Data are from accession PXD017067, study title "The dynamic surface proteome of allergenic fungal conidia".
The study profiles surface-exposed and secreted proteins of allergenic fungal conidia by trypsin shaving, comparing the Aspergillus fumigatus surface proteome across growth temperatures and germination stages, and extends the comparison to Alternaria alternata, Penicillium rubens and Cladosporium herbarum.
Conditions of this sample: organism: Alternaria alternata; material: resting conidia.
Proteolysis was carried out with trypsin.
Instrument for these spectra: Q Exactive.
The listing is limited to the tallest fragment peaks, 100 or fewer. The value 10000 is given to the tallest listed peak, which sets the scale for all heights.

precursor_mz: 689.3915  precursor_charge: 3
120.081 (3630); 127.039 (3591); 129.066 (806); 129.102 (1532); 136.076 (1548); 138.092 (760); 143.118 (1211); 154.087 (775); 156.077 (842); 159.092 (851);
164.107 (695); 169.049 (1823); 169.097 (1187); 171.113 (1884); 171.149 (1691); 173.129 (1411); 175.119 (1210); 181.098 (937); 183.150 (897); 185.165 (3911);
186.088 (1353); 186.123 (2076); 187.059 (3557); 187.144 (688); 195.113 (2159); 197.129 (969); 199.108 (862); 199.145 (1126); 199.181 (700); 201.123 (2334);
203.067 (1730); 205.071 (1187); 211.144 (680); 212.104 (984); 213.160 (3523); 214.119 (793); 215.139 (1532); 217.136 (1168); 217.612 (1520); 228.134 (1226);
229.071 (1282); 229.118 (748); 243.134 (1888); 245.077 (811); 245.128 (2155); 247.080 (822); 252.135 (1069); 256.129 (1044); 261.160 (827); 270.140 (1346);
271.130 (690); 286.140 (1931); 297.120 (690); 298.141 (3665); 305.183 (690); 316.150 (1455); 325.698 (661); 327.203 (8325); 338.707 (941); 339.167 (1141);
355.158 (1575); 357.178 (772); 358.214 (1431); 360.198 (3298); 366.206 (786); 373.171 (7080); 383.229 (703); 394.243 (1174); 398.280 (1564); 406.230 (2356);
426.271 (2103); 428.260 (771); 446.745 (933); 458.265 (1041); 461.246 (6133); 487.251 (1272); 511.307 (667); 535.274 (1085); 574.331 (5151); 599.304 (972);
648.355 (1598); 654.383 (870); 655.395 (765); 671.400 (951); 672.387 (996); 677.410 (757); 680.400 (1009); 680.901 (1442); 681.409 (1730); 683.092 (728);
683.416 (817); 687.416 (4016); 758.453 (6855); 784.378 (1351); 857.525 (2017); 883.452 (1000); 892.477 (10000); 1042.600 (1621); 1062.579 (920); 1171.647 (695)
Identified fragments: y1 +R 175.119, y4 +GAG 360.198, y5 +T 461.246, y6 +I 574.331, y7 +L 687.416, y8 +A 758.453, y9 +V 857.525, y11 +GQ 1042.600, y12 +E 1171.647, b2 +VI 213.160, b3 +N 327.203, b4 +V 426.271, a2 185.165, GAG internal 186.088, PTAS internal 357.178, PTASLE internal 599.304
Sequences that fit:
* VINVPTASLEGQVALITGAGR 99%
Elemental formula: C90H156N26O29; Monoisotopic mass: 2065.1532 Da; Explained intensity: 30%; Cleavages seen: 12 of 20; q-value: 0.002; From protein: NAD(P)-binding protein (AA0117_g7336, A0A177DDN8); Order taken from the database: V1-I2, P5-L9, G11-Q12, G18-G20